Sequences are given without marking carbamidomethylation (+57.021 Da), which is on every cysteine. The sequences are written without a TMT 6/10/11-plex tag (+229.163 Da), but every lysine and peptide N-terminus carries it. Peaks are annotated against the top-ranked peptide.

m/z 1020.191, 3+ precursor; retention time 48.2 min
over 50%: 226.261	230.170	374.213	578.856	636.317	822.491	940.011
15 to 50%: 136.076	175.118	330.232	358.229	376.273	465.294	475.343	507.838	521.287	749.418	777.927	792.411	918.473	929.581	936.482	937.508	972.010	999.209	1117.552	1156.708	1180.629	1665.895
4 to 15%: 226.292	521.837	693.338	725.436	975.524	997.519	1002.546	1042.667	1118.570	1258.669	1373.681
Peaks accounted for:
- 822.491: y(5)
- 230.170: whole tag
- 578.856: b(6)^2
- 465.294: b(4)^2
- 376.273: y(1)
- 777.927: b(10)^2
- 1156.708: b(6)
- 929.581: b(4)
- 475.343: y(2)
- 749.418: b(9)^2
- 136.076: imm(Y)
- 937.508: y(6)
- 936.482: b(13)^2
- 521.837: b(5)^2
- 725.436: y(4)
- 1042.667: b(5)
- 1373.681: y(10)
Top candidate: DKLNINPEDGMADYSDPSYVK
Conf.: 99%
Modified residues: only the fixed ones | Elemental formula: C126[13C]12H215N28[15N]3O44S | Calculated monoisotopic mass: 3057.5574 Da | Explained intensity: 44% | Protein: Cell division cycle 5-like protein (CDC5L, Q99459) | Residues the ladder does not order: D1-N4, P7-D9, A12-D13, Y14-S15, S18-Y19

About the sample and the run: The sample was obtained from Homo sapiens. The sample: strain: SaOS-2; material: osteosarcoma cells; tmt mix: MST4 overexpression and empty vector control, three replicates each. Cleavage enzyme: trypsin. How were the spectra acquired? On Orbitrap Fusion, using HCD.